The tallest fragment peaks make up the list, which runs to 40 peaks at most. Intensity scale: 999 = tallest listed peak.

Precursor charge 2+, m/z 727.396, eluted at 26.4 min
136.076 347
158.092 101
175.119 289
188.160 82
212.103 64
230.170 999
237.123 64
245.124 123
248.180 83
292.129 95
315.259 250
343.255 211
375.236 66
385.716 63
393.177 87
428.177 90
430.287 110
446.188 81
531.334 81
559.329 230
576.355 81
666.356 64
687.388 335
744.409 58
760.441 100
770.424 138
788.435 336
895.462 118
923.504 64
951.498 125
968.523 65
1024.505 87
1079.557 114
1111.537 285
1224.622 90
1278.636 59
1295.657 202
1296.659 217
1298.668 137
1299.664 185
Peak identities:
y1	175.119
y3	375.236
y5	666.356
y7	895.462
y8	1024.505
y9	1111.537
b1	343.255
b2	430.287
b3	559.329
b4	687.388
b5	788.435
b6	951.498
b7	1079.557
y1-NH3	158.092
y2-NH3	245.124
b5-H2O	770.424
a1	315.259
a3	531.334
a5	760.441
a6	923.504
int YQ	292.129
int QTY	393.177
int SEQT	446.188
Y immonium	136.076
cleaved tag	230.170
Possible identities:
1. (tmt)-ISEQTYQLSR (prob. 0.99)
Mods: a TMT 6/10/11-plex tag on the N-terminus
Molecular formula: C60[13C]4H105N16[15N]O21
Theoretical neutral mass: 1452.7775 Da
Bond coverage: 8 of 9
Protein's organism: Rattus norvegicus
Residues whose order the peaks leave open: L8-S9

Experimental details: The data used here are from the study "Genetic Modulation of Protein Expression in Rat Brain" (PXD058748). The sample was obtained from Rattus norvegicus. Conditions of this sample: material: whole brain. The digesting enzyme was trypsin. Spectra were recorded on Orbitrap Fusion using HCD fragmentation.